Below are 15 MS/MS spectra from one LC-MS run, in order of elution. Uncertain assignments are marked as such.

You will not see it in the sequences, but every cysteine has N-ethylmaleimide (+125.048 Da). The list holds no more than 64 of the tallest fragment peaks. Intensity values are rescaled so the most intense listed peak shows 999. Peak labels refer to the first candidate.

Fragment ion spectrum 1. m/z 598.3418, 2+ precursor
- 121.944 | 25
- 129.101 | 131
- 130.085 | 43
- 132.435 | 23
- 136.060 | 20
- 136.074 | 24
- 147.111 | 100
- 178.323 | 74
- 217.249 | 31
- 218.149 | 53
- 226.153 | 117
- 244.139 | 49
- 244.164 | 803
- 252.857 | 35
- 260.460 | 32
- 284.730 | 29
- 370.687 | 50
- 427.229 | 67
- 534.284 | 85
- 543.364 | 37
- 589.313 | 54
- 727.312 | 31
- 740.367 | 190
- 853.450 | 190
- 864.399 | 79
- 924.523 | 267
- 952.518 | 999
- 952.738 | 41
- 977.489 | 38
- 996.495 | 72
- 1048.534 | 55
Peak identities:
- y1, 147.111
- y2, 244.164
- b7, 740.367
- b7 2+, 370.687
- b8, 853.450
- b8 2+, 427.229
- b9, 952.518
- y1-H2O, 129.101
- y1-NH3, 130.085
- y2-H2O, 226.153
- a9, 924.523
Leading candidate: RPTAGQELVPK
Assignment confidence: 0.75

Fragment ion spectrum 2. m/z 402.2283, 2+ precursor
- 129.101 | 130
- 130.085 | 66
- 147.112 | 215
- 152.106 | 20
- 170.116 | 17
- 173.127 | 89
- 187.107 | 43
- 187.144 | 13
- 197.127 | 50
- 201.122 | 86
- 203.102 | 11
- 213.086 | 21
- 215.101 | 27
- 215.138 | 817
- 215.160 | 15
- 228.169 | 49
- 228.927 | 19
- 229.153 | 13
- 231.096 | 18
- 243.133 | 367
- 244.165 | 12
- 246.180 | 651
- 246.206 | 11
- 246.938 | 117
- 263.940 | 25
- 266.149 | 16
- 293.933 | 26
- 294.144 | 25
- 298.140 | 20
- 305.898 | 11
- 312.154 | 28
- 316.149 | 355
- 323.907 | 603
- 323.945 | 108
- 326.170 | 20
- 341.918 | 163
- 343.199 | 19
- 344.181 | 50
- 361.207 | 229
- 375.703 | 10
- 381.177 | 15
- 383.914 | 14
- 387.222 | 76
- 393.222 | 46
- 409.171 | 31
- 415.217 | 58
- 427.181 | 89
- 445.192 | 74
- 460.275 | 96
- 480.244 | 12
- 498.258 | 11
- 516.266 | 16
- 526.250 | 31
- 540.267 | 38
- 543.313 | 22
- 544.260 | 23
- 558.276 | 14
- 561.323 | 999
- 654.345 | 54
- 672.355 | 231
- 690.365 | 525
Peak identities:
- y1, 147.112
- y2, 246.180
- y3, 361.207
- y4, 460.275
- y5, 561.323
- y6, 690.365
- b2, 243.133
- b3, 344.181
- b5, 558.276
- y1-H2O, 129.101
- y1-NH3, 130.085
- y2-H2O, 228.169
- y2-NH3, 229.153
- y3-H2O, 343.199
- y5-H2O, 543.313
- y6-H2O, 672.355
- b3-H2O, 326.170
- b5-H2O, 540.267
- a2, 215.138
- prec-H2O 2+, 393.222
- int TV-CO, 173.127
- int VD-CO, 187.107
- int TV, 201.122
- int ET-CO, 203.102
- int ET-H2O, 213.086
- int VD, 215.101
- int ET, 231.096
- int TVD-H2O, 298.140
- int TVD, 316.149
- int TVDV, 415.217
- int ETVD, 445.192
Leading candidate: LETVDVK
Assignment confidence: 0.95
PTMs: none
Molecular formula: C35H62N8O13

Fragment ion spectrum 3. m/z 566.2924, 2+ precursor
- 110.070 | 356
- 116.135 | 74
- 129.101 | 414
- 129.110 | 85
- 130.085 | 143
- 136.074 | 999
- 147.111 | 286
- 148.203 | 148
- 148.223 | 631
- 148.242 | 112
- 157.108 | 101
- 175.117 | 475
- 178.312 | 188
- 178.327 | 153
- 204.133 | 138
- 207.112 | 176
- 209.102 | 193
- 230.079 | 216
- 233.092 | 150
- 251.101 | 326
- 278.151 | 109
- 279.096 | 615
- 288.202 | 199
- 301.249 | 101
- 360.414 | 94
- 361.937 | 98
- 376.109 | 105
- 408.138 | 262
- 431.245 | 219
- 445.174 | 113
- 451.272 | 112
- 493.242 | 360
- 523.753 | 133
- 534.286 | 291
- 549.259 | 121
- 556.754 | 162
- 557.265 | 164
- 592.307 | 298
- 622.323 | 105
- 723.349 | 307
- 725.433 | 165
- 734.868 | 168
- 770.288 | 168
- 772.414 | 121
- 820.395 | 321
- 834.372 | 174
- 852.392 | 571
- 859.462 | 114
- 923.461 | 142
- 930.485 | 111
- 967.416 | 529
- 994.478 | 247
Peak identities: -
Leading candidate: not identified

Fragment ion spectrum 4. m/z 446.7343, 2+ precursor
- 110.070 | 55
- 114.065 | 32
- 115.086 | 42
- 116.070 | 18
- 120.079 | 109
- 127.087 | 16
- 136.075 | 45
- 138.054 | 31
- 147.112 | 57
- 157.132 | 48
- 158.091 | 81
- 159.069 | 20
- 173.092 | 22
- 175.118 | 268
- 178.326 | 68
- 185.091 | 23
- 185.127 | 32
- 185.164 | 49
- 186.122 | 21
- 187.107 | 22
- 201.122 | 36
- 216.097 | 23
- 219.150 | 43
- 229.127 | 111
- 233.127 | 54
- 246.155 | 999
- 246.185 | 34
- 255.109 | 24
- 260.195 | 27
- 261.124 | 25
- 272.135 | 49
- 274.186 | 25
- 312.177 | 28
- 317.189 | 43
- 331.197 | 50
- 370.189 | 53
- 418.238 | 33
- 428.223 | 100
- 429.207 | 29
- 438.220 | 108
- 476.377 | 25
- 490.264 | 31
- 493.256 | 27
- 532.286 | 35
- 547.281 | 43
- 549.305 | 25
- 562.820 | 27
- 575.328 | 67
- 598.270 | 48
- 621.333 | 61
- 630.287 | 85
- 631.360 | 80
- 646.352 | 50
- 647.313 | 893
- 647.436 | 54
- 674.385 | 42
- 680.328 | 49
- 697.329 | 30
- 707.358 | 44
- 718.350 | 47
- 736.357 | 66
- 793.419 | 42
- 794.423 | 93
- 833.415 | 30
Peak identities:
- y1, 175.118
- y2, 246.155
- y5, 621.333
- y6, 736.357
- b2, 272.135
- b4, 532.286
- b5, 647.313
- b6, 718.350
- y1-NH3, 158.091
- y2-NH3, 229.127
- b2-NH3, 255.109
- b5-NH3, 630.287
- prec-NH3 2+, 438.220
- imm F, 120.079
Leading candidate: RDLFDAR
Assignment confidence: 0.65

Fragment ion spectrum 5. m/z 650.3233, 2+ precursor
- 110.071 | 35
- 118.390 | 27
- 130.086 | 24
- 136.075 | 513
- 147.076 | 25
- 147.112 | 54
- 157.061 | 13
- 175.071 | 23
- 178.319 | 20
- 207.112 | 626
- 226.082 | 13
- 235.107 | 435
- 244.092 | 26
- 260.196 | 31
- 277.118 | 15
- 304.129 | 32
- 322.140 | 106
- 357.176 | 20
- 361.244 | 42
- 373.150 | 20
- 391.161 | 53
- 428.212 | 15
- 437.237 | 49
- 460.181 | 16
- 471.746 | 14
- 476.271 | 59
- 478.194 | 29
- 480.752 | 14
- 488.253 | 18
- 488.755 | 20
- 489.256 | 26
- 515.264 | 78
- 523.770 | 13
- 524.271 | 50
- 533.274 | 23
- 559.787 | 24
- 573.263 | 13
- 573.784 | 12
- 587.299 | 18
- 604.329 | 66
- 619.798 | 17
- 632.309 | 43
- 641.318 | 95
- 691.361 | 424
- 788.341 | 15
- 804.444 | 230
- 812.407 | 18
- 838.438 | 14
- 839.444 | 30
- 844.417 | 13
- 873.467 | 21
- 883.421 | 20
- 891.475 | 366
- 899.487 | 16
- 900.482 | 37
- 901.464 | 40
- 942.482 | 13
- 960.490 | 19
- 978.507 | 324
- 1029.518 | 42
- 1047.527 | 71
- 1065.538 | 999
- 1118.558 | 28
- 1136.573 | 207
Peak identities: -
Leading candidate: no reliable match

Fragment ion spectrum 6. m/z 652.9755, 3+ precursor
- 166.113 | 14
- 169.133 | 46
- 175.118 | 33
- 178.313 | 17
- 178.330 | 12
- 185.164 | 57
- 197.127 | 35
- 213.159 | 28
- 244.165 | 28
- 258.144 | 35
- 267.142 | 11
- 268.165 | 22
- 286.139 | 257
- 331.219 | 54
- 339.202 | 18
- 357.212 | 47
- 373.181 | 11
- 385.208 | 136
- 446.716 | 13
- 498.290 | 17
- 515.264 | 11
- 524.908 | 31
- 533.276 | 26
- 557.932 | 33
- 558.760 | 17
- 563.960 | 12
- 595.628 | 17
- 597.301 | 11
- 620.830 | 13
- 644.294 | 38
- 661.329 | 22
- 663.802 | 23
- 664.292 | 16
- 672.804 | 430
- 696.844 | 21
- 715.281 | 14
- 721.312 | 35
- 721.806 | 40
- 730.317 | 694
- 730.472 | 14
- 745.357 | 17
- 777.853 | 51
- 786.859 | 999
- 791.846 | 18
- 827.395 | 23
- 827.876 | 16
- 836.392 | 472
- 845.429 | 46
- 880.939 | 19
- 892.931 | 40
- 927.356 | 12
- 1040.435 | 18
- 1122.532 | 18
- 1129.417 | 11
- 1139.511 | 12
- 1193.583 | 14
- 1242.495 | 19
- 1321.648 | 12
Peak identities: -
Leading candidate: none found

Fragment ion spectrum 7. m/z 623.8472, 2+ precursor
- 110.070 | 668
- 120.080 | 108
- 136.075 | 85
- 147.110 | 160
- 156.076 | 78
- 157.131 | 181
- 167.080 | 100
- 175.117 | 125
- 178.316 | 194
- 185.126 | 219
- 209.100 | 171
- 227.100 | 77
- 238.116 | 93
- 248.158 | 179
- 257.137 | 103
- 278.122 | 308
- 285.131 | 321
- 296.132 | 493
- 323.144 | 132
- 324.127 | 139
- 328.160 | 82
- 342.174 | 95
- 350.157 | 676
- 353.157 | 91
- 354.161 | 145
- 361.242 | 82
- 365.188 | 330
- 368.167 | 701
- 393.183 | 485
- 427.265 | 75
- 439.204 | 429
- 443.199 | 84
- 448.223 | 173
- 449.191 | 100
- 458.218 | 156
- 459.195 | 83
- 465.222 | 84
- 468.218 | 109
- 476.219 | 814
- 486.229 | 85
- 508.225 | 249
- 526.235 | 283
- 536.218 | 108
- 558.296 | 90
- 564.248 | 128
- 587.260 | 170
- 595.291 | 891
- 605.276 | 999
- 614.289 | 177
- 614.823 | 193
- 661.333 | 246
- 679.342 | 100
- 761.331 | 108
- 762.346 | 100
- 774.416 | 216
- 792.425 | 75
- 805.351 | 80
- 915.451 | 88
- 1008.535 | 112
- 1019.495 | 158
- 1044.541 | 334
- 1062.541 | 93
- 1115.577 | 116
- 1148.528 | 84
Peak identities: -
Leading candidate: none found

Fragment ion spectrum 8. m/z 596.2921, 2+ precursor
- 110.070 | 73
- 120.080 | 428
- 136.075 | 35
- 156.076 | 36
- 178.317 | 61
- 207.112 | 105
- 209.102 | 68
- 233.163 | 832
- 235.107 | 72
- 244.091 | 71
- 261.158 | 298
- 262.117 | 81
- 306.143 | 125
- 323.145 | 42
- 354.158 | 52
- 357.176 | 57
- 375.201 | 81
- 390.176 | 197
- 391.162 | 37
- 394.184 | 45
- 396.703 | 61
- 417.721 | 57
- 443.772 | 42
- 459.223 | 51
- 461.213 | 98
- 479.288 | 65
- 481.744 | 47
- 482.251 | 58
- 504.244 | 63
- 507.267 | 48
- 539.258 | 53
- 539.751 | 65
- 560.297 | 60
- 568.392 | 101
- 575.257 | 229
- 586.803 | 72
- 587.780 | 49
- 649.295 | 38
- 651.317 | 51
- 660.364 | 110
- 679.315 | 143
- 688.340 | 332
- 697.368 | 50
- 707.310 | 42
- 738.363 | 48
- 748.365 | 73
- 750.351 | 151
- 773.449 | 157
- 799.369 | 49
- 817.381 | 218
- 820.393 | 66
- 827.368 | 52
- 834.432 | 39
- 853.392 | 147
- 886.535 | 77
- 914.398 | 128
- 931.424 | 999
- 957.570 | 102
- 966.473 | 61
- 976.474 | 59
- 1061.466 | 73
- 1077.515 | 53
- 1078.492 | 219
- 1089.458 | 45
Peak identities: -
Leading candidate: none found
A peptide near this m/z would explain some peaks: SFALLEVERK, charge 2, m/z 596.34; its peaks: b2 235.107, b3 306.143, y5 660.364, y6 773.449, y7 886.535, y8 957.570

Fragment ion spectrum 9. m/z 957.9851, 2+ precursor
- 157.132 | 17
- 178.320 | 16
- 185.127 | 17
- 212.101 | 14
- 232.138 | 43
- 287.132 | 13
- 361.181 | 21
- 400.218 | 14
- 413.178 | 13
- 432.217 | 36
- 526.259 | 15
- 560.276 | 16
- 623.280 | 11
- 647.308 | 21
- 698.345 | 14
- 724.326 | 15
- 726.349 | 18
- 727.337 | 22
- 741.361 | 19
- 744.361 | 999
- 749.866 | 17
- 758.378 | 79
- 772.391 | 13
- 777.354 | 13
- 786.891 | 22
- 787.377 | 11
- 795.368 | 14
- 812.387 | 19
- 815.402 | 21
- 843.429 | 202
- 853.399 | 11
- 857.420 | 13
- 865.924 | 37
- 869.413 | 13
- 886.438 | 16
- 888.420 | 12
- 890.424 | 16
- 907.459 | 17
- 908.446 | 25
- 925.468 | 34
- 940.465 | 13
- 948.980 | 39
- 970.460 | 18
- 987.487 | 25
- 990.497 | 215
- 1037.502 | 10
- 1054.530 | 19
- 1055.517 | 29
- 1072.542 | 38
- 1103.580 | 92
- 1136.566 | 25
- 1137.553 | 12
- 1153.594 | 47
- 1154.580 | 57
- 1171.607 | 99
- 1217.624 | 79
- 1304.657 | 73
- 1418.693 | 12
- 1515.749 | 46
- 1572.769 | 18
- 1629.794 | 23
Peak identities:
- y9, 925.468
- y10, 1072.542
- b7, 843.429
- b8, 990.497
- b14, 1572.769
- b14 2+, 786.891
- y5-NH3, 526.259
- y9-H2O, 907.459
- y9-NH3, 908.446
- y10-H2O, 1054.530
- y10-NH3, 1055.517
- prec-H2O 2+, 948.980
Leading candidate: QEERAKTFVAPDEAPAR
Assignment confidence: 0.40

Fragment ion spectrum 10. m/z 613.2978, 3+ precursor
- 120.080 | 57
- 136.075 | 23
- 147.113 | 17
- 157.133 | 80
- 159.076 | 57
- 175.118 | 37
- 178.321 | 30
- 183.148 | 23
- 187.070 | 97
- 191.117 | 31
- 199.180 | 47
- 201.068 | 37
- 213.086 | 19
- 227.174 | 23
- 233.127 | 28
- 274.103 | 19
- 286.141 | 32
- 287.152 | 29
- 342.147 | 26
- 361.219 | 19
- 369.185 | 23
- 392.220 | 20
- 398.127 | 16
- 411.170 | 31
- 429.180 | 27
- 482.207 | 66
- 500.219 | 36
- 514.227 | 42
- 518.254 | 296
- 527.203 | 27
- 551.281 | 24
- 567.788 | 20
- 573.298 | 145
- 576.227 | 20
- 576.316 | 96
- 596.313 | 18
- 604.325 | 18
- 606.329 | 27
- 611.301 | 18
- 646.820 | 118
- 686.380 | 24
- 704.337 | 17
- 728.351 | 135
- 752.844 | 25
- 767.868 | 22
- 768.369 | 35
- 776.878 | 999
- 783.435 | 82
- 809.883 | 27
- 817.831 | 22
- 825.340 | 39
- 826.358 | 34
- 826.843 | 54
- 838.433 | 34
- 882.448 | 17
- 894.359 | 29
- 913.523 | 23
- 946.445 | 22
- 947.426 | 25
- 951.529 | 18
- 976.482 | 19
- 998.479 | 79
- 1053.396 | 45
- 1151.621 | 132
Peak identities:
- y1, 175.118
- y5, 606.329
- y9 2+, 567.788
- y10 2+, 611.301
- y11 2+, 646.820
- y12 2+, 728.351
- y13 2+, 776.878
- y13 3+, 518.254
- y14 3+, 551.281
- b2, 187.070
- b3, 286.141
- b7, 704.337
- y13-H2O 2+, 767.868
- y13-NH3 2+, 768.369
- a2, 159.076
- imm Y, 136.075
Leading candidate: DAVPYASNIWDSTSRR
Assignment confidence: 0.99
PTMs: none
Molecular formula: C79H120N24O27

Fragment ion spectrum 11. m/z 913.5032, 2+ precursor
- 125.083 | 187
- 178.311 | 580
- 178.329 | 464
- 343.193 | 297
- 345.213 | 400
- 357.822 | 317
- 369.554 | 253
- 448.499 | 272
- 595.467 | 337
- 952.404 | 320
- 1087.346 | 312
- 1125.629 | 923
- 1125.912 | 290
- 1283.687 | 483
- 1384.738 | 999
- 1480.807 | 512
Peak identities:
- y11, 1125.629
- y13, 1283.687
- y14, 1384.738
- b4, 343.193
Leading candidate: ASALVTGTPTTSAPVPLSR
Assignment confidence: 0.60

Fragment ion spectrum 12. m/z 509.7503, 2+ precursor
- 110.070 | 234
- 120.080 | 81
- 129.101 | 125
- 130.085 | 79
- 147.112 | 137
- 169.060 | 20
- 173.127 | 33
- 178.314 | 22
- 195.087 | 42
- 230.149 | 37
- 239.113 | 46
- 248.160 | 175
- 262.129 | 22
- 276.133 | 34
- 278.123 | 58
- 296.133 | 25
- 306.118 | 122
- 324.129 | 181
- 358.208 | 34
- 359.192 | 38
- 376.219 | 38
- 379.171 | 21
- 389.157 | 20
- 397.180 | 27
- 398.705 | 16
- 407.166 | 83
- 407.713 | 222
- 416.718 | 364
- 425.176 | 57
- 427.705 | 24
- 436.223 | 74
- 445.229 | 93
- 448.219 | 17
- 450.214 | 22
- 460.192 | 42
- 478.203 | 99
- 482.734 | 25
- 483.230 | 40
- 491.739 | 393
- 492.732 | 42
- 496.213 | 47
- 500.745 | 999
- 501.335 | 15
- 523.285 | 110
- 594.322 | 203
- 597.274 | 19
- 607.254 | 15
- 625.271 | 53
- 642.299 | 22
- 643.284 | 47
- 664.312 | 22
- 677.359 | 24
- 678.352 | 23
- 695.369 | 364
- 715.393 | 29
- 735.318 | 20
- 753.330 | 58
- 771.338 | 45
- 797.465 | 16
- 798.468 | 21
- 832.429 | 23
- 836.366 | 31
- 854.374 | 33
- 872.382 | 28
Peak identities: -
Leading candidate: no peptide assigned

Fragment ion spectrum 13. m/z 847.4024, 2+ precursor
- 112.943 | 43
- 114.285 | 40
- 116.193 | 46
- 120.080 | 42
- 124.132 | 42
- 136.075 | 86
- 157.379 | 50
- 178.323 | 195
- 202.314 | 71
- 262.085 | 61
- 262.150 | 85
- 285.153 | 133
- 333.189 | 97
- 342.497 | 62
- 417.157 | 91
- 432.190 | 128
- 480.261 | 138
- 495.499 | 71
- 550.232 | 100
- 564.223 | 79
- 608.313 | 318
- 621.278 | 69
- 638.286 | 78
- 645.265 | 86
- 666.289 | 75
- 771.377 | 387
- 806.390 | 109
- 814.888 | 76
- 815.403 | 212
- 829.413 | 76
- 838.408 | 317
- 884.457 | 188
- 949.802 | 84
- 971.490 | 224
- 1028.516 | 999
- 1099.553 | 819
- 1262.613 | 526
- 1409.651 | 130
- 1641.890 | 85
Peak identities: -
Leading candidate: unidentified

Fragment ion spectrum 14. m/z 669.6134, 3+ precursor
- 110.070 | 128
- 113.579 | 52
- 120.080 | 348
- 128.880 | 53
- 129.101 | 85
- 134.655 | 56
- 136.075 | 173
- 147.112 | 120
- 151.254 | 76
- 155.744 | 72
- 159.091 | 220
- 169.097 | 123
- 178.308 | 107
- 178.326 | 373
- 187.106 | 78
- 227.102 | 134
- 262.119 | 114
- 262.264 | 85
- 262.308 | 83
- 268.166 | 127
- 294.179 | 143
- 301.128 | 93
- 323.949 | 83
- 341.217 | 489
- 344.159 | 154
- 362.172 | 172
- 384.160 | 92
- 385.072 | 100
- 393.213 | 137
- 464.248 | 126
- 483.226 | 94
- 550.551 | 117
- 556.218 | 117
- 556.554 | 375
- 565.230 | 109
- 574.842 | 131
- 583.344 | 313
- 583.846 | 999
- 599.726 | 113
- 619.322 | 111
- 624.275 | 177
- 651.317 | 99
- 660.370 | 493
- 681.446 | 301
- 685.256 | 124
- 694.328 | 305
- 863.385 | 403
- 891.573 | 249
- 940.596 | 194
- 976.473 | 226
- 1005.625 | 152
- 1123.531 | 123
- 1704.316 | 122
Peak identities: -
Leading candidate: not identified

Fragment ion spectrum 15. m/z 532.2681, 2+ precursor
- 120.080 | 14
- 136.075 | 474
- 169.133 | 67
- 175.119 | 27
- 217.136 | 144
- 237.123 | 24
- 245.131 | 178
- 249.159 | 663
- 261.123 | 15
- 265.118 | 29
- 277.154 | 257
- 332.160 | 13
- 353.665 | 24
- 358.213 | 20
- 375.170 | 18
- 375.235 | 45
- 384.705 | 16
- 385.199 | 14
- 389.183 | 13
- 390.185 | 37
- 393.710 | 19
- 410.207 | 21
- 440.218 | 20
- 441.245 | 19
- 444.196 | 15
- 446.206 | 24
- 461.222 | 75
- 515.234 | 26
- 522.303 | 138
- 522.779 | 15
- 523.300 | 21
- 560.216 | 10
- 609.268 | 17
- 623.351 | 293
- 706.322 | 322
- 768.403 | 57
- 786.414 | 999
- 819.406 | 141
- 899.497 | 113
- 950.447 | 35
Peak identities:
- y2, 375.170
- y3, 446.206
- y4, 609.268
- y5, 706.322
- y5 2+, 353.665
- y6, 819.406
- y6 2+, 410.207
- y7, 950.447
- b2, 245.131
- b3, 358.213
- a2, 217.136
- int PYA, 332.160
- int PYAC, 560.216
- imm Y, 136.075
Leading candidate: LMIPYACK
Assignment confidence: 0.95
PTMs: only the fixed ones
Molecular formula: C49H78N10O12S2

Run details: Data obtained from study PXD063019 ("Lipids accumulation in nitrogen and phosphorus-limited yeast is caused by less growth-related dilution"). The study's record names Yarrowia lipolytica and Rhodotorula toruloides. Conditions of this sample: strain: IFO0880; material: cells; method: label-free data-dependent acquisition, Orbitrap Fusion Lumos. Protease used: trypsin. Fragmentation type: HCD.